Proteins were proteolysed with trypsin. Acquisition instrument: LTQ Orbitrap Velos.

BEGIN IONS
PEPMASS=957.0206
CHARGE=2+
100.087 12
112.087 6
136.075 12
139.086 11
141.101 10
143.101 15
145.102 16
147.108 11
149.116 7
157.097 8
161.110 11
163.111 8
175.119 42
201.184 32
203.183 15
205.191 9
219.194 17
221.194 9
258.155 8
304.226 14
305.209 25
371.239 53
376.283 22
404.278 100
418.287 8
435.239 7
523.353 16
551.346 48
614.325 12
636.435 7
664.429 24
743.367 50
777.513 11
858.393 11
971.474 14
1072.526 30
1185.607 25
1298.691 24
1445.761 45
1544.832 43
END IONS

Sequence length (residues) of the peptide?
13 amino acid residues.

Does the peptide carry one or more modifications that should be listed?
Yep: an iTRAQ 8-plex tag on the N-terminus and oxidation on M12.

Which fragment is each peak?
175.119 is y1 | 435.239 is y3 | 404.278 is b1 | 551.346 is b2 | 664.429 is b3 | 777.513 is b4 | 258.155 is y2-CH4SO | 371.239 is y3-CH4SO | 614.325 is y5-CH4SO | 743.367 is y6-CH4SO | 858.393 is y7-CH4SO | 971.474 is y8-CH4SO | 1072.526 is y9-CH4SO | 1185.607 is y10-CH4SO | 1298.691 is y11-CH4SO | 1445.761 is y12-CH4SO | 376.283 is a1 | 523.353 is a2 | 636.435 is a3 | 112.087 is R-NH3 immonium | 305.209 is intact tag

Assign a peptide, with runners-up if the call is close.
[iTRAQ8plex]-VFLLTLDEQDLM[Oxidation]R
Est. probability: 0.99

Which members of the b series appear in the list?
b1, b2, b3 and b4.

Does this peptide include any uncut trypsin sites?
Missed cleavages: none.

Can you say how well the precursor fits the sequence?
By calculation the m/z is 957.0214, which means an error of -0.8 ppm.

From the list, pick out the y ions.
y1 and y3.